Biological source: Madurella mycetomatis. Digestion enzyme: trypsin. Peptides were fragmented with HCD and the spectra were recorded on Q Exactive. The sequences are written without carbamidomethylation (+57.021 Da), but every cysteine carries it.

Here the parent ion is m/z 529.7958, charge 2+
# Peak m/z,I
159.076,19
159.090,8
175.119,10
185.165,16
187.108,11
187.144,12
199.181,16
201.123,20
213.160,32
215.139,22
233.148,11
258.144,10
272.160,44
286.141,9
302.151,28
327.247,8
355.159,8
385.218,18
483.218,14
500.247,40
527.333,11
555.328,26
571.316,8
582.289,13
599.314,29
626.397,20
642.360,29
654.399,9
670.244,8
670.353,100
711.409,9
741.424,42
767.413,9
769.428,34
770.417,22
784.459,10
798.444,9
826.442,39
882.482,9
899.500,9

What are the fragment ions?
y(2) (233.148), b(3) (385.218), b(4) (500.247), b(5) (599.314), b(6) (670.353), b(7) (769.428), b(8) (826.442), y(2)-18 (215.139), y(3)-18 (272.160), b(4)-17 (483.218), b(5)-17 (582.289), a(2) (201.123), a(5) (571.316), a(6) (642.360), a(7) (741.424), a(8) (798.444), GT internal (159.076), VGT internal (258.144), DVA internal (286.141)

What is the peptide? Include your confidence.
DIRDVAVGTL
Posterior probability: 0.99
Other contenders: none

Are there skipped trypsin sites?
The count is 1, after R3.

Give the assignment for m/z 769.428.
m/z 769.428 = b(7); the first 7 residues (DIRDVAV), charge 1+.

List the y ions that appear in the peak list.
y2.

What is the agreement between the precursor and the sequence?
Referenced to the computed m/z of 529.7957, the error is +0.3 ppm.